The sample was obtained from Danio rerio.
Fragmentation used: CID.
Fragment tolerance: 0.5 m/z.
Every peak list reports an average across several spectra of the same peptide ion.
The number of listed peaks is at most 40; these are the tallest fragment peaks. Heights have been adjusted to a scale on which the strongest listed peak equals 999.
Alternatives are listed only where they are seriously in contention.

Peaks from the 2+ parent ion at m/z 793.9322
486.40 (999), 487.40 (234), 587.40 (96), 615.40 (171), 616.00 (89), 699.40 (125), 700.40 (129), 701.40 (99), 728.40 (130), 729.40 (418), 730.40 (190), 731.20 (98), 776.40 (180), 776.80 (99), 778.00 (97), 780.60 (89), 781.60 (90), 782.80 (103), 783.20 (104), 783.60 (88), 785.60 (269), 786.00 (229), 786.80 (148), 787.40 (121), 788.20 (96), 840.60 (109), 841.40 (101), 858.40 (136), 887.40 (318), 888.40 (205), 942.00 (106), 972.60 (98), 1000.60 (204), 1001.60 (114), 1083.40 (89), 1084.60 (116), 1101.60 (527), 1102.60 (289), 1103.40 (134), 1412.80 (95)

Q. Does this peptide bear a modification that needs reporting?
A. None.

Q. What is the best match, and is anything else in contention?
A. TLQMLLSANEPTLR, secure

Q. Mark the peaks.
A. y4 486.40 | y5 615.40 | y6 729.40 | y8 887.40 | y9 1000.60 | b5 587.40 | b6 700.40 | b7 787.40 | b8 858.40 | b9 972.60 | b10 1101.60 | b13 1412.80 | b10-NH3 1084.60 | y4 isotope 487.40 | y6 isotope 730.40 | y8 isotope 888.40 | y9 isotope 1001.60 | b10 isotope 1102.60

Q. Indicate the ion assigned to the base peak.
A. The ion at m/z 486.40 is y4, corresponding to the last 4 residues (PTLR), charge 1+.

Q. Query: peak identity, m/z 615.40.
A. The ion observed at m/z 615.40 is y5. It represents the last 5 residues (EPTLR), charge 1+.

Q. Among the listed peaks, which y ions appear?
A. y4, y5, y6, y8 and y9.

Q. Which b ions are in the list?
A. b5, b6, b7, b8, b9, b10 and b13.